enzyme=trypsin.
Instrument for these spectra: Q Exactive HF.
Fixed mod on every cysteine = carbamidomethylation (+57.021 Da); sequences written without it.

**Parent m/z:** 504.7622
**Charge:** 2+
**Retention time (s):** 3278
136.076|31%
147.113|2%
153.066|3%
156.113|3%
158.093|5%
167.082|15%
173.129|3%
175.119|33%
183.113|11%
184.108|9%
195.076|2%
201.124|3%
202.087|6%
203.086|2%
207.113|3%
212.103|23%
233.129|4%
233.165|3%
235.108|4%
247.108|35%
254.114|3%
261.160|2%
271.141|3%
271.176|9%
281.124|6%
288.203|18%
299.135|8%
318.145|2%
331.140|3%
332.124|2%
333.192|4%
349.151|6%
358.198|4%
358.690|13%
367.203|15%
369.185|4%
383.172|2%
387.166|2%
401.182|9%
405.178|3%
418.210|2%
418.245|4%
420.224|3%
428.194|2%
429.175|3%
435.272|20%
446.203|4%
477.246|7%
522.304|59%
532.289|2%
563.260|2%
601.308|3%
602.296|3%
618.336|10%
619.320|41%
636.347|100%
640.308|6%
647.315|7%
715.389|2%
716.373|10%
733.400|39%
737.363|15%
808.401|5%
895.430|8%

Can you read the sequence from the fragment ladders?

For precursor m/z 504.7622 and charge 2+: neutral mass 1007.510 Da.

Reading the y ions from the C-terminus, with water plus a proton (19.018) as the start:
y1 147.113: +128.095 = K
y2 333.192: +186.079 = W
y3 420.224: +87.032 = S
y4 477.246: +57.022 = G
y5 640.308: +163.062 = Y
y6 737.363: +97.055 = P
y7 808.401: +71.038 = A
y8 895.430: +87.029 = S
Gap from the last y ion to MH+: 113.09 = L/I

The sequence assigned to this spectrum is ISAPYGSWK, and its computed mass is 1007.508 Da. The mass differences alone cannot distinguish L from I.

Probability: 0.99
Assignments:
147.113: y1 +K
333.192: y2 +W
420.224: y3 +S
477.246: y4 +G
640.308: y5 +Y
737.363: y6 +P
369.185: y6++
808.401: y7 +A
895.430: y8 +S
201.124: b2 +IS
183.113: b2-H2O
173.129: a2
136.076: immonium Y